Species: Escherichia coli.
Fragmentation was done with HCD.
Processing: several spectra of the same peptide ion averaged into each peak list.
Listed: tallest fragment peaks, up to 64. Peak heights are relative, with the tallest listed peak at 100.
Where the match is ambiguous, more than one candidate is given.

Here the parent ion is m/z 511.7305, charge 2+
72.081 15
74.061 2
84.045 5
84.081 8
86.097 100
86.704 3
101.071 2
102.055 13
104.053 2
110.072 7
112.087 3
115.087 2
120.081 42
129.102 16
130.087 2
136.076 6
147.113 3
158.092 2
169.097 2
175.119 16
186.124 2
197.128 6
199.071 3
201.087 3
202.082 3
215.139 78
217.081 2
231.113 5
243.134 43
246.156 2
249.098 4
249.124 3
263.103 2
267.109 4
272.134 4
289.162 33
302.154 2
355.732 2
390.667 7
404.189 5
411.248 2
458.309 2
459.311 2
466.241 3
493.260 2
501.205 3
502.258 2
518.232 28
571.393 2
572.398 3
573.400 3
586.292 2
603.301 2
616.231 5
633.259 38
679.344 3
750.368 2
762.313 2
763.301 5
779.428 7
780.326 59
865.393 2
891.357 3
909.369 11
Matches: {"LEFN(+0.98)NDNR": "confident"}
Mods: deamidation on N4
Calculated monoisotopic mass: 1021.4465 Da
Share of listed intensity explained: 77%
Organism: Escherichia coli
Residues the ladder does not order: none
Ion assignments:
* 84.045 = Imm-E-H2O
* 86.097 = Imm-L/I
* 102.055 = Imm-E
* 112.087 = Imm-R-NH3
* 120.081 = Imm-F
* 158.092 = y1-NH3
* 175.119 = y1
* 215.139 = a2
* 243.134 = b2
* 263.103 = internal-FN(+0.98)
* 272.134 = y2-NH3
* 289.162 = y2
* 390.667 = y6(2+)
* 404.189 = y3
* 501.205 = y4-NH3
* 518.232 = y4
* 616.231 = y5-NH3
* 633.259 = y5
* 762.313 = y6-H2O
* 763.301 = y6-NH3
* 780.326 = y6
* 891.357 = y7-H2O
* 909.369 = y7